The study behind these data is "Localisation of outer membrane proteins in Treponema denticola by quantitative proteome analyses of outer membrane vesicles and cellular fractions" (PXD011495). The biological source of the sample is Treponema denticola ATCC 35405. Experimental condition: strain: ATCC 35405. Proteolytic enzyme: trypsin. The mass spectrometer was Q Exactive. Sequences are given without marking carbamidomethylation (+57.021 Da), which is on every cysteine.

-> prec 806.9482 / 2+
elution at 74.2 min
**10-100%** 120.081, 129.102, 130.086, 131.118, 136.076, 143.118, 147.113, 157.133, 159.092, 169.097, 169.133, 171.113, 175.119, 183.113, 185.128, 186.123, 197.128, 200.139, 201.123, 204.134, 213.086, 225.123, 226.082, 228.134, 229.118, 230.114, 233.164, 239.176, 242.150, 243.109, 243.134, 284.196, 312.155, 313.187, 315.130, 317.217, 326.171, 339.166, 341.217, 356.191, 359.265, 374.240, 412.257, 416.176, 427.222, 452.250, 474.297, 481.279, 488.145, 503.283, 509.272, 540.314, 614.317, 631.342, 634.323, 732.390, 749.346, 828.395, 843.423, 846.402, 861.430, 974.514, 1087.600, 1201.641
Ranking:
- VALQNLLETQEGIGK (99%)
Mods: none; Elemental formula: C70H121N19O24; Precursor mass error: -0.8 ppm; Matched intensity: 50%; Backbone bonds with an ion: 13 of 14; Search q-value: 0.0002; Protein: Type-4 uracil-DNA glycosylase (TDE_2491, Q73JU4); Location: 199-213; Species: Treponema denticola; Measured neutral mass: 1611.882 Da
Peak identities: y1 = 147.11, y2 = 204.13, y3 = 317.22, y4 = 374.24, y5 = 503.28, y6 = 631.34, y7 = 732.39, y8 = 861.43, y9 = 974.51, y10 = 1087.60, y11 = 1201.64, b2 = 171.11, b3 = 284.20, b4 = 412.26, y1-H2O = 129.10, y1-NH3 = 130.09, y2-H2O = 186.12, y6-NH3 = 614.32, y8-H2O = 843.42, b5-NH3 = 509.27, a2 = 143.12, internal GIG = 228.13, internal ALQ = 313.19, internal QEG = 315.13, internal NLL = 341.22, internal LQN = 356.19, internal TQEG = 416.18